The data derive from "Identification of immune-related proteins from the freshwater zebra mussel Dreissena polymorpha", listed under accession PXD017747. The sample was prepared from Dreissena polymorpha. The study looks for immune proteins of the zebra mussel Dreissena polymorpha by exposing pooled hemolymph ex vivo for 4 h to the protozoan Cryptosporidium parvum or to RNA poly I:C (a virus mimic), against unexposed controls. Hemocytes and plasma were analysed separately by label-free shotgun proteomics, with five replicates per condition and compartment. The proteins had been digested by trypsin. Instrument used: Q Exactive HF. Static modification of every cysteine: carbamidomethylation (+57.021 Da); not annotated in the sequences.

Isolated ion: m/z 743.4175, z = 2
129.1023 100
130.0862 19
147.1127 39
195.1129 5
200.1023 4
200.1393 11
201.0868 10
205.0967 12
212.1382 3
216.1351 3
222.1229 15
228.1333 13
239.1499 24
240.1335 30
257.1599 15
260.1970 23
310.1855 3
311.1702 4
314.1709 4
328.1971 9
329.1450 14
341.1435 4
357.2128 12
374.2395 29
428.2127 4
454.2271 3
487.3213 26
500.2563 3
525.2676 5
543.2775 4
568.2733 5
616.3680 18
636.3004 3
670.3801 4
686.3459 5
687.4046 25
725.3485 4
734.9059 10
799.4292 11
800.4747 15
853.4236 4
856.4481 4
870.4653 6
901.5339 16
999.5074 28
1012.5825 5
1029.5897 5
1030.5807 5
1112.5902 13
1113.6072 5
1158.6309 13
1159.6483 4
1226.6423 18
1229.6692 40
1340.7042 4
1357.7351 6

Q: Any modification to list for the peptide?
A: None to report.

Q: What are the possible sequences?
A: {"KQAEQTLAELNIK": 0.99}

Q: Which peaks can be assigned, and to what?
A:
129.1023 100 y1-H2O
130.0862 19 y1-NH3
147.1127 39 y1
195.1129 5 unassigned
200.1023 4 int QA
200.1393 11 int LN-CO
201.0868 10 int AE
205.0967 12 unassigned
212.1382 3 unassigned
216.1351 3 unassigned
222.1229 15 unassigned
228.1333 13 int LN
239.1499 24 b2-H2O
240.1335 30 b2-NH3
257.1599 15 b2
260.1970 23 y2
310.1855 3 b3-H2O
311.1702 4 b3-NH3
314.1709 4 int LAE
328.1971 9 b3
329.1450 14 int QAE
341.1435 4 unassigned
357.2128 12 y3-NH3
374.2395 29 y3
428.2127 4 int AELN
454.2271 3 unassigned
487.3213 26 y4
500.2563 3 b9++
525.2676 5 unassigned
543.2775 4 unassigned
568.2733 5 b5-NH3
616.3680 18 y5
636.3004 3 unassigned
670.3801 4 y6-NH3
686.3459 5 b6
687.4046 25 y6
725.3485 4 unassigned
734.9059 10 p-NH3++
799.4292 11 b7
800.4747 15 unassigned
853.4236 4 unassigned
856.4481 4 unassigned
870.4653 6 b8
901.5339 16 y8
999.5074 28 b9
1012.5825 5 unassigned
1029.5897 5 y9
1030.5807 5 unassigned
1112.5902 13 b10
1113.6072 5 unassigned
1158.6309 13 y10
1159.6483 4 unassigned
1226.6423 18 b11
1229.6692 40 y11
1340.7042 4 y12-NH3
1357.7351 6 y12

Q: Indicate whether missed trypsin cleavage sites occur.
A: 1 skipped, after K1.

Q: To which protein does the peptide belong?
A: Myosin motor domain-containing protein (DPMN_026642, A0A9D4RDQ0), residues 1148 to 1160; number of other genes with the same peptide: 1.